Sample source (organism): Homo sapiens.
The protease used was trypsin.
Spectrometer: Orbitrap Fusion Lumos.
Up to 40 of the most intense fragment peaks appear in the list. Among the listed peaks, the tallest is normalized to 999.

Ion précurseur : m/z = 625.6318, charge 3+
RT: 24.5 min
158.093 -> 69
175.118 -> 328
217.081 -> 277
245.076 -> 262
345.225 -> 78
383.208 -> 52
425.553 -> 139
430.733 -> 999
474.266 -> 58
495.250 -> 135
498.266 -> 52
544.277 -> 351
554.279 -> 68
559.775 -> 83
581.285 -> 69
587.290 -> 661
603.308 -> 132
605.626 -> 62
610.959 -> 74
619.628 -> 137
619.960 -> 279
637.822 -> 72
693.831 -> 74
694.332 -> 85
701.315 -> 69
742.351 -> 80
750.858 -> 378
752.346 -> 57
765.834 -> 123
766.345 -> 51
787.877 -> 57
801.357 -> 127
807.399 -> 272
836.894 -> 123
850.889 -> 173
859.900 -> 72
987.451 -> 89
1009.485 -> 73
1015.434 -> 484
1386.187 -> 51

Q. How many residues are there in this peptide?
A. Length: 15 residues.

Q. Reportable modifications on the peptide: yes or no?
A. Modifications to report: none.

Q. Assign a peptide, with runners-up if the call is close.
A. DELNEREETREEAVR, high, 99%

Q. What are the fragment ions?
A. 175.118: y1; 345.225: y3; 474.266: y4; 603.308: y5; 430.733: y7 2+; 495.250: y8 2+; 559.775: y9 2+; 637.822: y10 2+; 544.277: y13 3+; 587.290: y14 3+; 245.076: b2; 1015.434: b8; 701.315: b11 2+; 765.834: b12 2+; 801.357: b13 2+; 850.889: b14 2+; 158.093: y1-NH3; 693.831: y11-NH3 2+; 750.858: y12-NH3 2+; 807.399: y13-NH3 2+; 217.081: a2; 619.628: p-H2O 3+; 619.960: p-NH3 3+; 694.332: y11-NH3 2+ iso1